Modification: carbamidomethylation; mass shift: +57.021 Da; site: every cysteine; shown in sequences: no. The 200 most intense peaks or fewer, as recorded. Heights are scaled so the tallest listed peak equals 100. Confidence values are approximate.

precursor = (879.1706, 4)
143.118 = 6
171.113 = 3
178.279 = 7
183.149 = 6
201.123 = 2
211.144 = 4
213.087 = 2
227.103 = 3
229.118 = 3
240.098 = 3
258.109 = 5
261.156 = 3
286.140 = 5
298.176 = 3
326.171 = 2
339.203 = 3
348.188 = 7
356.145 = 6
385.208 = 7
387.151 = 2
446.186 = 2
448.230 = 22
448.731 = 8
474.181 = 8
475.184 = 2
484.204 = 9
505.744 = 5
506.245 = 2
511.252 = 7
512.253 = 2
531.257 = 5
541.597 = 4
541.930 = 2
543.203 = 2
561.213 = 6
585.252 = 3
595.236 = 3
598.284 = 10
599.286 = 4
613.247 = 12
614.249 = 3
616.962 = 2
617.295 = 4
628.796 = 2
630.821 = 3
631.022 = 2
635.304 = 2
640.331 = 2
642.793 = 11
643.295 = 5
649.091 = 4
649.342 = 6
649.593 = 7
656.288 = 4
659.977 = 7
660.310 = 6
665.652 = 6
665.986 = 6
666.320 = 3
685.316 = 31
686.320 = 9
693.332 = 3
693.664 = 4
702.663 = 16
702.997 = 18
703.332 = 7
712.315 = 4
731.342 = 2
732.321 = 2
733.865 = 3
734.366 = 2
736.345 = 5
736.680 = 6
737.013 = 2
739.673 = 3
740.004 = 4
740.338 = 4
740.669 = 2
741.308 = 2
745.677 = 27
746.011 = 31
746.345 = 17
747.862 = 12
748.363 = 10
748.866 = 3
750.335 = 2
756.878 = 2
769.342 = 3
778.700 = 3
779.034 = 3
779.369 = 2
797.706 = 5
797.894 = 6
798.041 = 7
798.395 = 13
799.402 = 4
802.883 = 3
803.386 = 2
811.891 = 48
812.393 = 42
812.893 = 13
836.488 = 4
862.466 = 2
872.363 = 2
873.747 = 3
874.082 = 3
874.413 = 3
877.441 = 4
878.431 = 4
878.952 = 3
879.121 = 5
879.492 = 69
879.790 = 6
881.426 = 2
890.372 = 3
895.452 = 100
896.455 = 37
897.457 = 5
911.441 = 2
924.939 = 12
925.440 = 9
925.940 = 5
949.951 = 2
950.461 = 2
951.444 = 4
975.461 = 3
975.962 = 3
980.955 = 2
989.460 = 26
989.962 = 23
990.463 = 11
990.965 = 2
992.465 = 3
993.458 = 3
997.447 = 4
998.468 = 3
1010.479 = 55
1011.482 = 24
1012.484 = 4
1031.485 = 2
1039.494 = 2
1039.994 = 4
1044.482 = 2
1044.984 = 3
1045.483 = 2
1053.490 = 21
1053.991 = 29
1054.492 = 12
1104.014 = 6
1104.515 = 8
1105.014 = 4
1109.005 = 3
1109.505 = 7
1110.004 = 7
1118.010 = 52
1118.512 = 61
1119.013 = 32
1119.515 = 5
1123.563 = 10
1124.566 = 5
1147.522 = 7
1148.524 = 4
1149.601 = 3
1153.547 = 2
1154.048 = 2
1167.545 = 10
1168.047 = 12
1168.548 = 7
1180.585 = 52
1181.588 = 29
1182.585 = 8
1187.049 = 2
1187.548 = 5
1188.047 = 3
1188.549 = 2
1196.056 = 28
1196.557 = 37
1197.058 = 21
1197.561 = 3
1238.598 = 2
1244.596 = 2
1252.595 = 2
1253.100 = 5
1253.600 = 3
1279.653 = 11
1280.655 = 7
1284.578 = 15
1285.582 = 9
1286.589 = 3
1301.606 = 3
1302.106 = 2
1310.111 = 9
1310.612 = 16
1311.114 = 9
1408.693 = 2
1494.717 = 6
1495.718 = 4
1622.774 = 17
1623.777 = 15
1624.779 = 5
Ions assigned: 143.118: GI-CO internal, 171.113: GI internal, 183.149: PL-CO internal, 201.123: SL internal, 211.144: PL internal, 213.087: DP internal, 227.103: PE internal, 229.118: EV internal, 240.098: EQ-H2O internal, 258.109: EQ internal, 261.156: y2, 286.140: EVG internal, 298.176: PLS internal, 326.171: IDP internal, 339.203: PLQ internal, 348.188: y3, 356.145: PEE internal, 385.208: VGID internal, 387.151: EEQ internal, 446.186: a3, 448.230: y8 2+, 448.731: y8 2+ 13C, 474.181: b3, 475.184: b3 13C, 484.204: QPEE internal, 505.744: y9 2+, 506.245: y9 2+ 13C, 511.252: y4, 512.253: y4 13C, 541.597: b13 3+, 541.930: b13 3+ 13C, 543.203: b4-H2O, 561.213: b4, 598.284: y5, 599.286: y5 13C, 613.247: PEEQE internal, 614.249: PEEQE internal 13C, 616.962: b15 3+, 617.295: b15 3+ 13C, 635.304: PLSSYS internal, 640.331: y12 2+, 642.793: b10 2+, 643.295: b10 2+ 13C, 656.288: b5-H2O, 659.977: b16 3+, 660.310: b16 3+ 13C, 685.316: y6, 686.320: y6 13C, 702.663: b17 3+, 702.997: b17 3+ 13C, 703.332: b17 3+ 13C2, 712.315: PEEQEV internal, 745.677: b18 3+, 746.011: b18 3+ 13C, 746.345: b18 3+ 13C2, 747.862: b12 2+, 748.363: b12 2+ 13C, 748.866: b12 2+ 13C2, 778.700: b19 3+, 779.034: b19 3+ 13C, 779.369: b19 3+ 13C2, 797.706: b20 3+, 798.041: b20 3+ 13C, 798.395: y7, 799.402: y7 13C, 802.883: b13-H2O 2+, 803.386: b13-H2O 2+ 13C, 811.891: b13 2+, 812.393: b13 2+ 13C, 812.893: b13 2+ 13C2, 872.363: b7-H2O, 873.747: b22 3+, 874.082: b22 3+ 13C, 874.413: b22 3+ 13C2, 877.441: y8-H2O, 890.372: b7, 895.452: y8, 896.455: y8 13C, 897.457: y8 13C2, 924.939: b15 2+, 925.440: b15 2+ 13C, 925.940: b15 2+ 13C2, 980.955: b16-NH3 2+, 989.460: b16 2+, 989.962: b16 2+ 13C, 990.463: b16 2+ 13C2, 990.965: b16 2+ 13C3, 992.465: y9-H2O, 993.458: y9-NH3, 1010.479: y9, 1011.482: y9 13C, 1012.484: y9 13C2, 1044.482: b17-H2O 2+, 1044.984: b17-NH3 2+, 1045.483: b17-NH3 2+ 13C, 1053.490: b17 2+, 1053.991: b17 2+ 13C, 1054.492: b17 2+ 13C2, 1109.005: b18-H2O 2+, 1109.505: b18-NH3 2+, 1110.004: b18-NH3 2+ 13C, 1118.010: b18 2+, 1118.512: b18 2+ 13C, 1119.013: b18 2+ 13C2, 1119.515: b18 2+ 13C3, 1123.563: y10, 1124.566: y10 13C, 1147.522: b9, 1148.524: b9 13C, 1167.545: b19 2+, 1168.047: b19 2+ 13C, 1168.548: b19 2+ 13C2, 1180.585: y11, 1181.588: y11 13C, 1182.585: y11 13C2, 1187.049: b20-H2O 2+, 1187.548: b20-NH3 2+, 1188.047: b20-NH3 2+ 13C, 1188.549: b20-NH3 2+ 13C2, 1196.056: b20 2+, 1196.557: b20 2+ 13C, 1197.058: b20 2+ 13C2, 1197.561: b20 2+ 13C3, 1252.595: b21 2+, 1253.100: b21 2+ 13C, 1253.600: b21 2+ 13C2, 1279.653: y12, 1280.655: y12 13C, 1284.578: b10, 1285.582: b10 13C, 1286.589: b10 13C2, 1301.606: b22-NH3 2+, 1302.106: b22-NH3 2+ 13C, 1310.111: b22 2+, 1310.612: b22 2+ 13C, 1311.114: b22 2+ 13C2, 1408.693: y13, 1494.717: b12, 1495.718: b12 13C, 1622.774: b13, 1623.777: b13 13C, 1624.779: b13 13C2
Peptide: (ac)-MYHSLSETRHPLQPEEQEVGIDPLSSYSNK
P(correct): 99%
Mods: acetylation on the N-terminus; Formula: C152H233N41O53S; Calculated mass: 3512.6518 Da; Error: +0.4 ppm; Bonds covered: 21 of 29; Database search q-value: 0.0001; Measured neutral mass: 3512.653 Da

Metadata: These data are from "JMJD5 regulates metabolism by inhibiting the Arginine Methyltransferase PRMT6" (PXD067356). Species listed for the study: Homo sapiens and Mus musculus. Sample conditions: genotype: JMJD5 wild type. The proteins underwent trypsin digestion. Instrument and fragmentation method: Orbitrap Fusion Lumos, HCD.